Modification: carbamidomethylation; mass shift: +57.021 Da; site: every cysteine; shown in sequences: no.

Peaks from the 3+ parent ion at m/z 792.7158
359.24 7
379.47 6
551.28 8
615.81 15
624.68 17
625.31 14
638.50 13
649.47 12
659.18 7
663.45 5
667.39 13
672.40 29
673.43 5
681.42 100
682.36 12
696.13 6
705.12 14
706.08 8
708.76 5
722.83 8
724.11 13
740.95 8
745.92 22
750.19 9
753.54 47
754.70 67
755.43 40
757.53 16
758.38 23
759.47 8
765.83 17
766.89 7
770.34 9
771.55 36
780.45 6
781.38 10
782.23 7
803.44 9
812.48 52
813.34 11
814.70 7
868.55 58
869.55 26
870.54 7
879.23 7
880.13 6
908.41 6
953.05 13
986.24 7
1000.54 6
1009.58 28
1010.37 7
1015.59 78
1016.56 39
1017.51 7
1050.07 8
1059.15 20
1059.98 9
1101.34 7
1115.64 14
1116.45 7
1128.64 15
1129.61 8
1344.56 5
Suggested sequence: GMEHGM[+15.9949]EPTDM[+15.9949]LFDPLALVIK, 75% or GM[+15.9949]EHGMEPTDM[+15.9949]LFDPLALVIK, 20%
Localization is not certain.
Protein match: Carbon monoxide dehydrogenase (acsE, A0A0U3EME7)
Annotated peaks for the leading candidate:
359.24 y3
551.28 b10^2
615.81 b11-H2O^2
624.68 b11^2
638.50 y11^2 or y6-H2O
659.18 b6
672.40 b12-H2O^2
681.42 b12^2
696.13 y12^2
745.92 b13-H2O^2
753.54 y7
754.70 b13^2
770.34 b7-H2O
803.44 b14-H2O^2
812.48 b14^2
868.55 y8
869.55 y8 13C
908.41 b16-H2O^2
953.05 b17^2
986.24 b9
1000.54 b18-H2O^2
1009.58 b18^2
1015.59 y9
1016.56 y9 13C
1050.07 b19-H2O^2
1059.15 b19^2
1101.34 b10
1115.64 b20^2
1128.64 y10
1129.61 y10 13C

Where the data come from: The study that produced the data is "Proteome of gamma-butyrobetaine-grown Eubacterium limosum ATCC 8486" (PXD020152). Derived from Eubacterium limosum. Experimental condition: strain: ATCC 8486; genome: CP019962.1; material: cells; treatment: gamma-butyrobetaine as growth substrate; dose: 50 mM; medium: defined anaerobic low salt medium. Proteins were digested with trypsin. Data acquired on Orbitrap Fusion. Expect fragment mass errors of up to 0.5 m/z.